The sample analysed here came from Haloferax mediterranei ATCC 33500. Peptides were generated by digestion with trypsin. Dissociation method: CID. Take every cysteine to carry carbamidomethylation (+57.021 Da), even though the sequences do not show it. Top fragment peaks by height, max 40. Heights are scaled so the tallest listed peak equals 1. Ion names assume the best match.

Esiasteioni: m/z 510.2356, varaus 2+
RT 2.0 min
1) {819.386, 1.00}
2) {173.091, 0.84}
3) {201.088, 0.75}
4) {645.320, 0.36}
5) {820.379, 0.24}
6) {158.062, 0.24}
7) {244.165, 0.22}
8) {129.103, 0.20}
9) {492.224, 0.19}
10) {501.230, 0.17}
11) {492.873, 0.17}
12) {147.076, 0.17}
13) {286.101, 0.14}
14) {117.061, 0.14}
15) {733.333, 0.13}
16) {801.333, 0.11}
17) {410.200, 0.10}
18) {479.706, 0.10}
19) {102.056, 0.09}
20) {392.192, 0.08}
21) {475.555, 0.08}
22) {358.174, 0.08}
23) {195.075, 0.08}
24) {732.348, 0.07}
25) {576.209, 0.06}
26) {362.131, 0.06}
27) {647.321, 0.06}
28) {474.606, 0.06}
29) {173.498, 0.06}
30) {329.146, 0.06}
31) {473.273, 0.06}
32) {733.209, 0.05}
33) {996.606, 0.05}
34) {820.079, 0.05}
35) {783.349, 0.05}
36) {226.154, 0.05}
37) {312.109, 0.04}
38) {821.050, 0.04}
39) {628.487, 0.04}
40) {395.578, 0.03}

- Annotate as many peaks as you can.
  * 244.17 = y2 +PK
* 473.27 = y4 +TQ
* 645.32 = y6 +GD
* 732.35 = y7 +S
* 819.39 = y8 +S
* 410.20 = y8^2+
* 201.09 = b2 +AE
* 129.10 = y1-H2O
* 226.15 = y2-H2O
* 173.09 = a2
* 501.23 = precursor-H2O^2+
* 102.06 = immonium E

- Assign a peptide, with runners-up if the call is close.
  AESSGDTQPK
ID confidence: very high

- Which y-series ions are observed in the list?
  y2, y4, y6, y7 and y8.

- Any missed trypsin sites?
  None were missed.